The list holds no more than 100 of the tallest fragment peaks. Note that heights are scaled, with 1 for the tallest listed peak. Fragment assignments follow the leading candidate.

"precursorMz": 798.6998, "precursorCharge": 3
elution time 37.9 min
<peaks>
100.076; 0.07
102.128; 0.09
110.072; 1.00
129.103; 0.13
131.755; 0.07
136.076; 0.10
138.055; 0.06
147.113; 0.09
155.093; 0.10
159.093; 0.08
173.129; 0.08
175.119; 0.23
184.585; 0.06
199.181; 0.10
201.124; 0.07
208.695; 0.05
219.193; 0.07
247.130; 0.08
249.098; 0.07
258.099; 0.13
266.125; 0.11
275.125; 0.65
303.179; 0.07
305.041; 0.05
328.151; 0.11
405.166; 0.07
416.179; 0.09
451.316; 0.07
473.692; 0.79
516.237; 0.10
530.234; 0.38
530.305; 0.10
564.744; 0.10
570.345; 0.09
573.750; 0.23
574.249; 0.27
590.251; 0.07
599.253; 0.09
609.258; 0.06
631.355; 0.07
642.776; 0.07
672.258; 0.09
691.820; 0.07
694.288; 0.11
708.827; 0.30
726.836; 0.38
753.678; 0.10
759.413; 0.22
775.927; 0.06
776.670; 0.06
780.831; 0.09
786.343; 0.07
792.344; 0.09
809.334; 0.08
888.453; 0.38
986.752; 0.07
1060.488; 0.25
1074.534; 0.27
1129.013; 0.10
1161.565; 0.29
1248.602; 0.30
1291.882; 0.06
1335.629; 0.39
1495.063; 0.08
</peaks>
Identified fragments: y1 +R = 175.119 | y2 +Q = 303.179 | y4 +NL = 530.305 | y5 +T = 631.355 | y6 +Q = 759.413 | y7 +E = 888.453 | y8 +W = 1074.534 | y9 +S = 1161.565 | y10 +S = 1248.602 | y11 +S = 1335.629 | y19(2+) = 1060.488 | y20(2+) +H = 1129.013 | b2 +HH = 275.125 | b7 = 694.288 | b8(2+) +H = 416.179 | b9(2+) +D = 473.692 | b10(2+) +L = 530.234 | b11(2+) +S = 573.750 | b3-18 = 328.151 | b11-18(2+) = 564.744 | b15-18(2+) = 809.334 | a2 = 247.130 | int LS-28 = 173.129 | int LS = 201.124 | immonium H = 110.072 | immonium W = 159.093 | b11(2+) iso1 = 574.249
Peptide call: HHASSSSHDLSSSWEQTNLQR (confidence 99%)
Modified residues: none | Calculated monoisotopic mass: 2393.0745 Da | Bonds covered: 15 of 20 | Source protein: Protein Shroom2 (SHROOM2, Q13796) | Location: 147-167 | Protein's organism: Homo sapiens

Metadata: This one is from Homo sapiens. Recorded for this sample: material: kidney tissue; method: LC-MS/MS, Q Exactive HF. Digestion of the proteins employed trypsin. Fragmentation | HCD.